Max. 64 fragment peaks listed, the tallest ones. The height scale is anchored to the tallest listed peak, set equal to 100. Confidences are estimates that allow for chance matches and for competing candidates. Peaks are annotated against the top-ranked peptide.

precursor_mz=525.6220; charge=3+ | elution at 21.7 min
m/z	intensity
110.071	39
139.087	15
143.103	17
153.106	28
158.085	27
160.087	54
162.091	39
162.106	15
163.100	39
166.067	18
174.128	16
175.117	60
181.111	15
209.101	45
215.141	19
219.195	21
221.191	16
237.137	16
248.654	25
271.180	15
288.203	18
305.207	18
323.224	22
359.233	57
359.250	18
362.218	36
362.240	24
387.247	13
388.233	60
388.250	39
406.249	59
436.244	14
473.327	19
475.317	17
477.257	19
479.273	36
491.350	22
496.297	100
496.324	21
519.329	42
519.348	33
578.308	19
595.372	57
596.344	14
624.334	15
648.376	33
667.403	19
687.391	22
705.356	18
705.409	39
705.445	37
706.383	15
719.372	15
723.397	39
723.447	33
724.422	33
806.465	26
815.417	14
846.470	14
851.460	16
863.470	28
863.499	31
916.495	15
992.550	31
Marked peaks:
110.07 → imm. H
175.12 → y1
248.65 → y4++
271.18 → y2-NH3
288.20 → y2
359.23 → y3
362.22 → y7++
479.27 → y4-NH3
491.35 → a2
496.30 → y4
519.35 → b2
595.37 → y5
648.38 → b3
687.39 → b4-H2O
705.41 → b4
806.47 → y8-CH4SO
Proposed peptides:
- [iTRAQ8plex]-TLEGM[Oxidation]GAVHALR (prob. 99%)
Modified residues: an iTRAQ 8-plex tag on the N-terminus and oxidation on M5
Monoisotopic mass: 1573.8553 Da
Bonds covered: 9 of 11
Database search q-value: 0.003
Source protein: Titin (TTN, A0ABI8A553)
Position in protein: 33173-33184
Species: Felis catus
Measured neutral mass: 1573.844 Da

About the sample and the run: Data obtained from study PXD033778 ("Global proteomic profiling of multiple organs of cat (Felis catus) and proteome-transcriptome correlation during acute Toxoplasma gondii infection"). Sample source (organism): Felis catus. Sample conditions: time: 7 days post-infection. Cleavage enzyme: trypsin. Instrument | TripleTOF 5600.